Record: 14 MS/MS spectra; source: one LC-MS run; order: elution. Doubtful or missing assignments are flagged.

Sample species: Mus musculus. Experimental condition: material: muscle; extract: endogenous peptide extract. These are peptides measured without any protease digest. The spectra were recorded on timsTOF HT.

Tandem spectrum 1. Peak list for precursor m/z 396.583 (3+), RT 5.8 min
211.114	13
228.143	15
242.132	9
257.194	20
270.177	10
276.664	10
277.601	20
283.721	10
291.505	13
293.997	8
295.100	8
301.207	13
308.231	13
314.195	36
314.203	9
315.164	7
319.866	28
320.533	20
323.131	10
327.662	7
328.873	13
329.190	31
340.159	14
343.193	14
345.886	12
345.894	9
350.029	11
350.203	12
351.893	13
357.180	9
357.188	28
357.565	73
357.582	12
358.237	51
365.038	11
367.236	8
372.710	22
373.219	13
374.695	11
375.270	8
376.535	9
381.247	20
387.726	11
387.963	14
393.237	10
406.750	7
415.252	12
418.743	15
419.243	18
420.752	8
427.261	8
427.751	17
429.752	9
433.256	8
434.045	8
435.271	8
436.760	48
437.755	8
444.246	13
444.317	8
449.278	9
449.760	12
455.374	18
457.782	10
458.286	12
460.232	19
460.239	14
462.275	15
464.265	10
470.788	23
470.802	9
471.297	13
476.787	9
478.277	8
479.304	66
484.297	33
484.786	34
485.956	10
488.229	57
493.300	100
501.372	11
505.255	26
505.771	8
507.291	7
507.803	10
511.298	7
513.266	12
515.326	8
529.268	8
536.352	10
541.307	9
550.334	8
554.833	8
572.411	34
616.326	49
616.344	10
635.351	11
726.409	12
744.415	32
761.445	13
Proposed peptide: AREMKKKILA (near certain)
Calculated mass: 1186.7220 Da | Protein: Troponin T, fast skeletal muscle (Tnnt3, Q9QZ47) | Position in protein: 185-194
Fragment assignments:
y4 444.317
y5 572.411
b2 228.143
b3 357.188
b4 488.229
b5 616.326
b6 744.415
b6 2+ 372.710
b7 2+ 436.760
b8 2+ 493.300
y9-NH3 2+ 550.334
b3-NH3 340.159
b6-H2O 726.409
b7-H2O 2+ 427.751
b8-H2O 2+ 484.297
b8-NH3 2+ 484.786
a3 329.190
a4 460.232

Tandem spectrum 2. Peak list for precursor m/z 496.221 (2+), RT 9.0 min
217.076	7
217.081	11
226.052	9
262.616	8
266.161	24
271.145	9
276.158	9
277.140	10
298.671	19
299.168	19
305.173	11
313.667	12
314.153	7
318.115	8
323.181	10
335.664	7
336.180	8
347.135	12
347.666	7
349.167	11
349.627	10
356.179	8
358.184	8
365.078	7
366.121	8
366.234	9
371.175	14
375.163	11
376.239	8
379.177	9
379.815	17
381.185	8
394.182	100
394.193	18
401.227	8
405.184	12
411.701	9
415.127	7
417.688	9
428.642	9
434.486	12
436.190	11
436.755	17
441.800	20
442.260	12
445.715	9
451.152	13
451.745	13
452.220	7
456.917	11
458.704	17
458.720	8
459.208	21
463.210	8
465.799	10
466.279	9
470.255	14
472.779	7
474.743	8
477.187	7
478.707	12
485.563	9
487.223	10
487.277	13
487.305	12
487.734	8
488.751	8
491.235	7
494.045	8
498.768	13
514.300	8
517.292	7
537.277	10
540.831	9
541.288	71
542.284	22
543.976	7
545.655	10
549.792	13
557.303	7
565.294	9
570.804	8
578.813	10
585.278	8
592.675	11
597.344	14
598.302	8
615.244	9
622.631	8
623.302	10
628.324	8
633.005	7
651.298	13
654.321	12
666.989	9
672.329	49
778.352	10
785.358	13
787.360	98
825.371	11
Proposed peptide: HKGFAMDEG (very likely)
Calculated mass: 990.4229 Da
Fragment assignments:
y4 451.152
b2 266.161
b3 323.181
b4 470.255
b5 541.288
b5 2+ 271.145
b6 672.329
b7 787.360
b7 2+ 394.182
b8 2+ 458.704
b3-H2O 305.173
b6-H2O 654.321
p-H2O 2+ 487.223
int. AMD 318.115

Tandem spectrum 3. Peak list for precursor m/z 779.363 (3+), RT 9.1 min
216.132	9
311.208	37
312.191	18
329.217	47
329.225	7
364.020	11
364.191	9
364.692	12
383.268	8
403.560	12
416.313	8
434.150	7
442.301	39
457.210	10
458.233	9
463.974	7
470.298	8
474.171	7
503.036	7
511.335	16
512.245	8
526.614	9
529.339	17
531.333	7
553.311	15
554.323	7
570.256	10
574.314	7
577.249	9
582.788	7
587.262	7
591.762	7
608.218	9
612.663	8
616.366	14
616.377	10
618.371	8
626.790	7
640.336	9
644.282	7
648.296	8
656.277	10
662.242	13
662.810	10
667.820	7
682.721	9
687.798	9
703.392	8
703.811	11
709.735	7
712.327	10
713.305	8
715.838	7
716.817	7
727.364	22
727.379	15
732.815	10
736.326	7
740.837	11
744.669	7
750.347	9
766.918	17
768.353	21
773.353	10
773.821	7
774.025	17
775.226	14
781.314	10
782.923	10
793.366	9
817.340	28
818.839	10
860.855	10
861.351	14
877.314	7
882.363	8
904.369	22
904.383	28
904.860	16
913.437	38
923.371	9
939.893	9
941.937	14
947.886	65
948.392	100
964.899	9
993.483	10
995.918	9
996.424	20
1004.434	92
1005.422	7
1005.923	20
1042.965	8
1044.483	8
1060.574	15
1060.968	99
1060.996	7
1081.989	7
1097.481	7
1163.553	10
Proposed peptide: SKIISSSSDGSNMEGESSYSKR (near certain)
Calculated mass: 2335.0598 Da | Protein: Seminal vesicle secretory protein 4 (Svs4, P18419) | Position in protein: 81-102
Fragment assignments:
y4 553.311
y5 640.336
y6 727.379
y6 2+ 364.191
y8 913.437
y10 2+ 587.262
y11 2+ 644.282
y12 2+ 687.798
y14 2+ 773.821
y15 2+ 817.340
y16 2+ 860.855
y17 2+ 904.369
y18 2+ 947.886
y19 2+ 1004.434
y20 2+ 1060.968
y21 3+ 750.347
b2 216.132
b3 329.217
b4 442.301
b5 529.339
b6 616.366
b7 703.392
b12 1163.553
b14 2+ 712.327
b15 2+ 740.837
y19-NH3 2+ 995.918
b3-H2O 311.208
b3-NH3 312.191
b14-NH3 2+ 703.811
b19-H2O 2+ 964.899
p-H2O 3+ 773.353
y16 2+ isotope 861.351
y18 2+ isotope 948.392
y19-NH3 2+ isotope 996.424

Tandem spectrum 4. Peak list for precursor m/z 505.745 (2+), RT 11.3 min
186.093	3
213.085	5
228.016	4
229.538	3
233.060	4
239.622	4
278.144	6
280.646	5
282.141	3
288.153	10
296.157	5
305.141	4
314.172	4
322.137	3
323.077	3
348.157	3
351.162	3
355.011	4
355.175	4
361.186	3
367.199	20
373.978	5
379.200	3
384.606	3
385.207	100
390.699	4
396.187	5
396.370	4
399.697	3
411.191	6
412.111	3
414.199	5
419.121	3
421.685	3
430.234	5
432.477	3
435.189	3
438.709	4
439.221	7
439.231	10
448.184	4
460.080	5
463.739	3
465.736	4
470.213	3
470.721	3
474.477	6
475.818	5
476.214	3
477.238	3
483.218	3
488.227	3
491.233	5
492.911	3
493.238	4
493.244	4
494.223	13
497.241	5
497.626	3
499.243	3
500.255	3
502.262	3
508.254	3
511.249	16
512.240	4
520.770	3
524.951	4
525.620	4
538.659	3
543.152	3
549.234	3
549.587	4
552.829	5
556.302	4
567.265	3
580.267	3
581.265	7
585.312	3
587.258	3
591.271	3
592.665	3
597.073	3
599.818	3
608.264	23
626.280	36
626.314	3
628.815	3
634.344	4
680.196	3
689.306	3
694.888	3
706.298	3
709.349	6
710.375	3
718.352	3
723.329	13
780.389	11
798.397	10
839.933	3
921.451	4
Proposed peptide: DPPTTNPPTA (very likely)
Calculated mass: 1009.4716 Da | Protein: NADH dehydrogenase [ubiquinone] 1 alpha subcomplex subunit 12 (Ndufa12, Q7TMF3) | Position in protein: 96-105
Fragment assignments:
y3 288.153
y4 385.207
y5 499.243
y8 798.397
b2 213.085
b4 411.191
b5 512.240
b6 626.280
b7 723.329
y4-H2O 367.199
y8-H2O 780.389
b5-H2O 494.223
b6-H2O 608.264
b7-NH3 706.298
a3 282.141
int. PTTN 414.199
int. PPTTN 511.249

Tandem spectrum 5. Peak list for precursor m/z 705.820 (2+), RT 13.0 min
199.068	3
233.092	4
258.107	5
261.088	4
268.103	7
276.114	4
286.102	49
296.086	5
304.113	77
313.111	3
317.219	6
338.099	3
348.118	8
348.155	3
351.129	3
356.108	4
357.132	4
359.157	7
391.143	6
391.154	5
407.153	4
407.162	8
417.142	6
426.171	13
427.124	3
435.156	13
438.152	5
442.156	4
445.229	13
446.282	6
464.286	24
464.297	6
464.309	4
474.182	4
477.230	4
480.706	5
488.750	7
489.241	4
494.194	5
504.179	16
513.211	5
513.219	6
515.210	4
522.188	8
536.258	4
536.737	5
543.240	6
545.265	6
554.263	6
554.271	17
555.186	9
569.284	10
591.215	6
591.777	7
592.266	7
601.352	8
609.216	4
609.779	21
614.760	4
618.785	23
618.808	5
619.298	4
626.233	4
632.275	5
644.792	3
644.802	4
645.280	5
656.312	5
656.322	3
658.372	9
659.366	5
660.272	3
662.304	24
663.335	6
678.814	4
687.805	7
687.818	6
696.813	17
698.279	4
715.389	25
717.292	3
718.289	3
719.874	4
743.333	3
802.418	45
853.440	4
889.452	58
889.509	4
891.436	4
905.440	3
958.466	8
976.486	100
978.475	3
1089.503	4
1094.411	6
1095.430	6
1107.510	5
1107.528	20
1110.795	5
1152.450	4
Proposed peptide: SSEMSSSGGHFGLK (near certain)
Calculated mass: 1409.6245 Da | Protein: Seminal vesicle secretory protein 5 (Svs5, P30933) | Position in protein: 86-99
Fragment assignments:
y3 317.219
y4 464.286
y5 601.352
y6 658.372
y7 715.389
y8 802.418
y9 889.452
y9 2+ 445.229
y10 976.486
y10 2+ 488.750
y11 1107.528
y11 2+ 554.263
y12 2+ 618.785
y13 2+ 662.304
b3 304.113
b4 435.156
b5 522.188
b6 609.216
b10 2+ 474.182
b11 1094.411
y10-H2O 958.466
y11-H2O 1089.503
y11-H2O 2+ 545.265
y12-H2O 2+ 609.779
b3-H2O 286.102
b4-H2O 417.142
b5-H2O 504.179
b6-H2O 591.215
a3 276.114
a4 407.162
a5 494.194
p-H2O 2+ 696.813
int. EM 261.088

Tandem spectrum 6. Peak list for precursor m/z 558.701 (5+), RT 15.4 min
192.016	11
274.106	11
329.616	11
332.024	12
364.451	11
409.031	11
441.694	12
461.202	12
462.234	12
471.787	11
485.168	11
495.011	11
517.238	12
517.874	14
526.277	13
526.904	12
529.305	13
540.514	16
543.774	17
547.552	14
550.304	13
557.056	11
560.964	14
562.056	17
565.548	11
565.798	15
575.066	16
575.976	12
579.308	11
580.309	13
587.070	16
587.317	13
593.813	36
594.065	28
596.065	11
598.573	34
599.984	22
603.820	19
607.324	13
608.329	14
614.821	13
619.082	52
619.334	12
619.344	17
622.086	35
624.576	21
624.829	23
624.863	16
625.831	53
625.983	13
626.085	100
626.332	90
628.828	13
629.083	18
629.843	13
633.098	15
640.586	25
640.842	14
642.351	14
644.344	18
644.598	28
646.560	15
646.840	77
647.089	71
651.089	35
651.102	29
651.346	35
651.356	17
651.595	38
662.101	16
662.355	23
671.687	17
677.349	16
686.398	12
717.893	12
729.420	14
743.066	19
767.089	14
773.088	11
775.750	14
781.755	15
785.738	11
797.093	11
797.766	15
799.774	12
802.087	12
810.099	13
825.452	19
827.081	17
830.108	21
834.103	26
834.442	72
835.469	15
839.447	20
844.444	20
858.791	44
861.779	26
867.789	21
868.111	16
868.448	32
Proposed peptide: not identified

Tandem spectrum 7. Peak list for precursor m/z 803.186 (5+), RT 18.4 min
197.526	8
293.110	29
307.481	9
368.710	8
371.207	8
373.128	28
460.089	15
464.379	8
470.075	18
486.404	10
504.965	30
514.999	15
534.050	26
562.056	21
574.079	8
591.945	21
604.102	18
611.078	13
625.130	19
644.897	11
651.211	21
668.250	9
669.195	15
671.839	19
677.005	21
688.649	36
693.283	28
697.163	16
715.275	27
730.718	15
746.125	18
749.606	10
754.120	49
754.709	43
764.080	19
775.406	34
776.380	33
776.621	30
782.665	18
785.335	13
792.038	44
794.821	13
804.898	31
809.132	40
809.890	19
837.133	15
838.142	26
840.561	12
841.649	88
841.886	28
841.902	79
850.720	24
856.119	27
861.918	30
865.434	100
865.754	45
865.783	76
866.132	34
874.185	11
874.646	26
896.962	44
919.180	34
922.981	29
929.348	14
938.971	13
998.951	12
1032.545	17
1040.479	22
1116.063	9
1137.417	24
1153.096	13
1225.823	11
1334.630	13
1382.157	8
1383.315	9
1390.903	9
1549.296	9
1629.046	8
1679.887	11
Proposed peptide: unassigned

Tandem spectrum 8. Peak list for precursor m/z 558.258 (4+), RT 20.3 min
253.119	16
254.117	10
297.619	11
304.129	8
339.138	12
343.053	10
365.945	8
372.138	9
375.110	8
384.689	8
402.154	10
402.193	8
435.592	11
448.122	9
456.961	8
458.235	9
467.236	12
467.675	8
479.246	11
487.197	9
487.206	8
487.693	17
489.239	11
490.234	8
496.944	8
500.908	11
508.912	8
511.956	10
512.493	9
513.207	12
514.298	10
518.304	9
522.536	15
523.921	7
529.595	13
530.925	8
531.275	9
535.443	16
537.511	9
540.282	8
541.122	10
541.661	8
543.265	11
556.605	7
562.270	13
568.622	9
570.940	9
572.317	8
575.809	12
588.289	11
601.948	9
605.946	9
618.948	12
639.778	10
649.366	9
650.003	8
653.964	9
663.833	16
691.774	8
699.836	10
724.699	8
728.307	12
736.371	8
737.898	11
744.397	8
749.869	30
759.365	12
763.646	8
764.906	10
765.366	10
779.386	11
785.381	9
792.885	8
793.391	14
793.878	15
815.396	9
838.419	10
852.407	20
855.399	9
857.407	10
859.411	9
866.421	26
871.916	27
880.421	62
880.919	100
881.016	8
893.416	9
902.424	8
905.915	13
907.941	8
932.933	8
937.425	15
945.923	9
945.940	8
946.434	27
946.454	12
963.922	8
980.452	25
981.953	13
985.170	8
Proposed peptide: SSSGGHFGLKMRGSQAGGGMSSF (toss-up)
Fragment assignments:
y2 253.119
y17 2+ 859.411
b6 513.207
b15 2+ 759.365
b19 2+ 880.421
b20 2+ 945.940
b20-NH3 2+ 937.425
b21-H2O 2+ 980.452
b19 2+ isotope 880.919

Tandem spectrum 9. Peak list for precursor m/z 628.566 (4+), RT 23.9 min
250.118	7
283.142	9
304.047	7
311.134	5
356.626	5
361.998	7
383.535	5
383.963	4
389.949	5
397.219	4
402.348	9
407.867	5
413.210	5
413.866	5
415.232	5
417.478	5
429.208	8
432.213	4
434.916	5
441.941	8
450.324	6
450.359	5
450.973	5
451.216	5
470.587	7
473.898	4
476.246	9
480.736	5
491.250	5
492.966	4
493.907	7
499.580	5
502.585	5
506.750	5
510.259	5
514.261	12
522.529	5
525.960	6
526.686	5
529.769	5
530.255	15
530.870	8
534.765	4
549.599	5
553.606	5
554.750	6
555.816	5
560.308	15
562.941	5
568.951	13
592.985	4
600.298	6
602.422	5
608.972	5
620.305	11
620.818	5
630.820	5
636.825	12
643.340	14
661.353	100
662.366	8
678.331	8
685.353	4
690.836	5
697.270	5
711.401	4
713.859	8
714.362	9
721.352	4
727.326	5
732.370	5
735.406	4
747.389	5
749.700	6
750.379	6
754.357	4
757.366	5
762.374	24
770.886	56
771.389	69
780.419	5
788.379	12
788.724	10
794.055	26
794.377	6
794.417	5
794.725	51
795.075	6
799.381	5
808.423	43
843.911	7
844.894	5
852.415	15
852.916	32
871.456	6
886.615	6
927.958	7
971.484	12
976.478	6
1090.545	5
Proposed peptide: VQEQQRKNFNPGNYFTKGGADL (very likely)
Calculated mass: 2510.2302 Da | Protein: Semenoclotin (Q62216) | Position in protein: 347-368
Fragment assignments:
y5 432.213
y6 560.308
y7 661.353
y8 808.423
y9 971.484
y12 2+ 620.305
b10 2+ 636.825
b11 2+ 685.353
b12 2+ 713.859
b12 3+ 476.246
b13 2+ 770.886
b13 3+ 514.261
b14 2+ 852.415
b16 2+ 976.478
b21 3+ 794.055
y7-H2O 643.340
b13-NH3 2+ 762.374
b14-NH3 2+ 843.911
b12 2+ isotope 714.362
b13 2+ isotope 771.389

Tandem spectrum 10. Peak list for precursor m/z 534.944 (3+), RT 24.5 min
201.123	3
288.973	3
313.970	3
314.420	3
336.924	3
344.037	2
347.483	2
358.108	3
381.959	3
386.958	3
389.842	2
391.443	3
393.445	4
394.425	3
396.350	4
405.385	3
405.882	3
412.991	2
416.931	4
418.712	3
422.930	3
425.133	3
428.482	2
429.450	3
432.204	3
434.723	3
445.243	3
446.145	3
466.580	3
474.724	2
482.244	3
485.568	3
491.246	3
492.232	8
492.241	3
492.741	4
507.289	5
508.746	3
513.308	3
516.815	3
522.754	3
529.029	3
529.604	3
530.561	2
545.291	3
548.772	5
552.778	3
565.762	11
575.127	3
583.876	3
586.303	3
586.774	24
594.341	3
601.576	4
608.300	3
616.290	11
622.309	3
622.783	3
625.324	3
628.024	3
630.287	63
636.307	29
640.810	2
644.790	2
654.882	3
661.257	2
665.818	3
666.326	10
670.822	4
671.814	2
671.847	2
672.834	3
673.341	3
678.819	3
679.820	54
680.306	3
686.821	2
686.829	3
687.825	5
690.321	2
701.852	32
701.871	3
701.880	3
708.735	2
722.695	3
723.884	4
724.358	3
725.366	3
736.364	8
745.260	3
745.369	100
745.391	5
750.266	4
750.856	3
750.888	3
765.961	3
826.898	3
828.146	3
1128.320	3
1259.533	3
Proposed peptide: ISGSTVREEHFEVL (near certain)
Calculated mass: 1601.8049 Da | Protein: Titin (Ttn, A2ASS6) | Position in protein: 909-922
Fragment assignments:
y11 2+ 673.341
y12 2+ 701.852
y13 2+ 745.369
b2 201.123
b6 545.291
b10 2+ 548.772
b11 2+ 622.309
b12 2+ 686.829
b13 2+ 736.364

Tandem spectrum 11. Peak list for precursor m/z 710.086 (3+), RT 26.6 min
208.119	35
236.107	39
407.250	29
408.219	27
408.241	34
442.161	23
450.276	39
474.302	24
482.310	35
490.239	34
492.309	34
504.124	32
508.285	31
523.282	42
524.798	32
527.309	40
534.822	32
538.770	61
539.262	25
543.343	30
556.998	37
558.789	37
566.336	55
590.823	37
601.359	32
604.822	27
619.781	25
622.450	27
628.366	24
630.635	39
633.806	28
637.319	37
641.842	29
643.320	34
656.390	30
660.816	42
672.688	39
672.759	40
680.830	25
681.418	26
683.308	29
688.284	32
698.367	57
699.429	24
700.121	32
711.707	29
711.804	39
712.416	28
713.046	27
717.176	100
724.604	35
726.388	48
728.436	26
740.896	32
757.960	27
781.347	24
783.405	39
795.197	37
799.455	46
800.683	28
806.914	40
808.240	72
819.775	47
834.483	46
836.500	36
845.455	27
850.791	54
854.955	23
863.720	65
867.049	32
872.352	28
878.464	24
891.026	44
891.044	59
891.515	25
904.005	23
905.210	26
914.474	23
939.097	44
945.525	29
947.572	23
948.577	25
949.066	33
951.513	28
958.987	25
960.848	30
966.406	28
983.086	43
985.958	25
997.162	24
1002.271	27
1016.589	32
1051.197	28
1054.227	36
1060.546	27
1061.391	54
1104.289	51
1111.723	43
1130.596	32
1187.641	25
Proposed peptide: none found

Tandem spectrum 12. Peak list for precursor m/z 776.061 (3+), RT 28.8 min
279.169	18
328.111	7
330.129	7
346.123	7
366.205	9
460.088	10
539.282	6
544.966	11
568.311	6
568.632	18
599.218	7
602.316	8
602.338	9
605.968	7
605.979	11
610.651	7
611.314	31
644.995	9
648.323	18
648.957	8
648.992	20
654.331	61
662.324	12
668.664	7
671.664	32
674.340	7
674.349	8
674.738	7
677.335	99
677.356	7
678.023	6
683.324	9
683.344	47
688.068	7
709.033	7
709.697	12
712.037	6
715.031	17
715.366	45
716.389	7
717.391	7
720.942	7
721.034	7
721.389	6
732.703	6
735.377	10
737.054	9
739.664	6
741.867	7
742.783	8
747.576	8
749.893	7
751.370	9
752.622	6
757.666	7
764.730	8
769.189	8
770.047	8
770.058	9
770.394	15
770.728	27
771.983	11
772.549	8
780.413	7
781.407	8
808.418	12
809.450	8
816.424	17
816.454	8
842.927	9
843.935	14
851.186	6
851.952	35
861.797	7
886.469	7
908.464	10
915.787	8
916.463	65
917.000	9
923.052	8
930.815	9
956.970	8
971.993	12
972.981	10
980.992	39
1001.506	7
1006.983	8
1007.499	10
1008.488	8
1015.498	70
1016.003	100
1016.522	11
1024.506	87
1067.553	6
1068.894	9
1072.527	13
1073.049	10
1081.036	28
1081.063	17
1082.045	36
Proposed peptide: QKGRLSFGIKGGSDEAAEESLF (very likely)
Calculated mass: 2325.1601 Da | Protein: Svs2 protein (Semg1, Q3B802) | Position in protein: 43-64
Fragment assignments:
y2 279.169
y3 366.205
y19 2+ 1006.983
y19 3+ 671.664
b14 2+ 716.389
b16 2+ 816.424
b17 2+ 851.952
b18 2+ 916.463
b19 2+ 980.992
b20 2+ 1024.506
b21 2+ 1081.036
b17-H2O 2+ 842.927
b19-H2O 2+ 971.993
b20-H2O 2+ 1015.498
b20-NH3 2+ 1016.003
b21-NH3 2+ 1072.527
p-H2O 3+ 770.058
p-NH3 3+ 770.394
int. EES-H2O 328.111
int. AEE 330.129
int. EES 346.123
p-NH3 3+ isotope 770.728

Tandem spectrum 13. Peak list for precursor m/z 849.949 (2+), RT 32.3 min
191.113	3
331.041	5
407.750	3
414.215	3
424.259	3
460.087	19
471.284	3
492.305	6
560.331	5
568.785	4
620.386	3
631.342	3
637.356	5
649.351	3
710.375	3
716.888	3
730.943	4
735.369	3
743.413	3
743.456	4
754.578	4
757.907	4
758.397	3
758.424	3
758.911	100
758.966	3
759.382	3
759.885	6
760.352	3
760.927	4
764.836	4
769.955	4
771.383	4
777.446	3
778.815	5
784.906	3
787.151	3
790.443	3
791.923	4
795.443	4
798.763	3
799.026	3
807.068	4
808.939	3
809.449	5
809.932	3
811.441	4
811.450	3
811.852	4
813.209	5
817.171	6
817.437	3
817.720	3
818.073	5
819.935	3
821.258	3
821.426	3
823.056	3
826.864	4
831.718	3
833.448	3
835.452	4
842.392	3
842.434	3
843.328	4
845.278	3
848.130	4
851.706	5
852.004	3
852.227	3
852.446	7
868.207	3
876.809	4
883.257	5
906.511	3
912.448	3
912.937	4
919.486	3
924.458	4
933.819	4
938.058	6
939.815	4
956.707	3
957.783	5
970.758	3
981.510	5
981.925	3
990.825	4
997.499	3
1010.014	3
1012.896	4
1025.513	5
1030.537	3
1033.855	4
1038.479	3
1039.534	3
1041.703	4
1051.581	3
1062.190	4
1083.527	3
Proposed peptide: none found

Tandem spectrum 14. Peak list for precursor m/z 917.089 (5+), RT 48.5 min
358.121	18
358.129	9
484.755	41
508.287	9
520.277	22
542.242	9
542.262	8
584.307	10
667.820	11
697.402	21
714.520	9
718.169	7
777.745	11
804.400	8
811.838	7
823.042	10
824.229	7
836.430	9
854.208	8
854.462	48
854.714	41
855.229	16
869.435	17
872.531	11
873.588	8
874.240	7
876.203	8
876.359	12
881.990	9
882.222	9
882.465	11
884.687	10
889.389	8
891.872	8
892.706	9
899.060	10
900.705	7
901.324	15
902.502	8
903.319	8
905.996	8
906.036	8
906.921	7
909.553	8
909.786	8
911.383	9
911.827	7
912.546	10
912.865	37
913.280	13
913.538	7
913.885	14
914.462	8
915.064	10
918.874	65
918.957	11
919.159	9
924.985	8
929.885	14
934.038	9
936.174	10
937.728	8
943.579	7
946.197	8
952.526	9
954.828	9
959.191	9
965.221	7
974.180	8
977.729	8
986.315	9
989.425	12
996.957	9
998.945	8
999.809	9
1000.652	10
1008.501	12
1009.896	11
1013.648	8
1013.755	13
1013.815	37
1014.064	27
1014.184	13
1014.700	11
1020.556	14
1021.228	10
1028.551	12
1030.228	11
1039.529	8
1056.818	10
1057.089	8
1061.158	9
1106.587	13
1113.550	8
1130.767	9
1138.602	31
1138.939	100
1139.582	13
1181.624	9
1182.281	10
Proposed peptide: none found